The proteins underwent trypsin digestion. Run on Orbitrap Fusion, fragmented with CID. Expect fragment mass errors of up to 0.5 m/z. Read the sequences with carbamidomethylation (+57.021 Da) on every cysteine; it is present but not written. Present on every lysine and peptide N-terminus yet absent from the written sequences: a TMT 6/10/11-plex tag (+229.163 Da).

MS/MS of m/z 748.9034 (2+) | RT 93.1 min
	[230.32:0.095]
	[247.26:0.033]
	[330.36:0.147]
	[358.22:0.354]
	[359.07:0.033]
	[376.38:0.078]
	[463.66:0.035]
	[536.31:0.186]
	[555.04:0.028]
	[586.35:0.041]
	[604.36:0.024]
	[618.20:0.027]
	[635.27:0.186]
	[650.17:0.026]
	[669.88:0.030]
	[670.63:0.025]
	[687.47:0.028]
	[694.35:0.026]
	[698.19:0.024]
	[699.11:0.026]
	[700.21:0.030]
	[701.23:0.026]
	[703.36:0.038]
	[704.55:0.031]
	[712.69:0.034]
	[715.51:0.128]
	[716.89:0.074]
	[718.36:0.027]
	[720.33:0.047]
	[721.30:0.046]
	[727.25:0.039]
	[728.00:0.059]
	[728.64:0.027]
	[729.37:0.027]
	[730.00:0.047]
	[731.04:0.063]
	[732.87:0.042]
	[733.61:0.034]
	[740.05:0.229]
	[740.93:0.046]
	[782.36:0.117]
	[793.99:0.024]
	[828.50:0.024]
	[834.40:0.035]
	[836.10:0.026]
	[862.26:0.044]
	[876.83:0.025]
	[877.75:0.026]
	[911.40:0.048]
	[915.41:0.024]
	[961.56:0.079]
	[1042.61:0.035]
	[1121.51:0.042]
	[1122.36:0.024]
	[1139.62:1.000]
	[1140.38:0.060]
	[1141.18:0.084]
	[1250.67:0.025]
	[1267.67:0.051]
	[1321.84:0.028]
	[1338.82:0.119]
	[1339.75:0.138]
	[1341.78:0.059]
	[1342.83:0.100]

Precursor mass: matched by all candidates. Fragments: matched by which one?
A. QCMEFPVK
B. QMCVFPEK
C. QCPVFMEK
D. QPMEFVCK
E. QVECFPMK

Candidate D, QPMEFVCK.

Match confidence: confident, 99%
Matched peaks: a1 (330.36); b1 (358.22); b1 iso1 (359.07); y1 (376.38); y2 (536.31); b3 (586.35); y3 (635.27); b4 (715.51); precursor-H2O++ (740.05); y4 (782.36); a5 (834.40); y5 (911.40); b6 (961.56); y6 (1042.61); y7 (1139.62)